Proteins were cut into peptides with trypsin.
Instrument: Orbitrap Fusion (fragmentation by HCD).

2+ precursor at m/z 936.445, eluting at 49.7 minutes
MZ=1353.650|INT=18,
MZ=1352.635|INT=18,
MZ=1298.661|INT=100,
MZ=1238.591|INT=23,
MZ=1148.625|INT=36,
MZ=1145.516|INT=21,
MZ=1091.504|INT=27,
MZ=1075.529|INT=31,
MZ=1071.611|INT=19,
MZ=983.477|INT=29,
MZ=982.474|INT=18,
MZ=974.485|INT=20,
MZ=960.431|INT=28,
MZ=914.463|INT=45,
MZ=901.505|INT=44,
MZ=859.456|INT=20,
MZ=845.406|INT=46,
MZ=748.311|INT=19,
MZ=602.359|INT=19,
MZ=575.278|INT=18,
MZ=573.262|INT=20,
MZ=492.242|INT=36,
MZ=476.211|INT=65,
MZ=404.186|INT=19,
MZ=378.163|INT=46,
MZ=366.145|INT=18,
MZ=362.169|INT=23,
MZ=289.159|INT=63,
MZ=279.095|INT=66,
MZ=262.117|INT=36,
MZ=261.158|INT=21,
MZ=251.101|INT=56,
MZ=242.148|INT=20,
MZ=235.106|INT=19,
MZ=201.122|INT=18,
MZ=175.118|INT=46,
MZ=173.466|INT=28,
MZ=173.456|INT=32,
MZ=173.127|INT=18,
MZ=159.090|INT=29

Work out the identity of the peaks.
175.118: y(1)+ +R, 859.456: y(8)+, 974.485: y(9)+ +D, 1075.529: y(10)+ +T, 1238.591: y(11)+ +Y, 1352.635: y(12)+ +N, 279.095: b(2)+ +DY, 378.163: b(3)+ +V, 251.101: a(2)+, 242.148: int. VAA, 1353.650: y(12)+ 13C

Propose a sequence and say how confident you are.
  DYVAANYTDAGINEISR	99%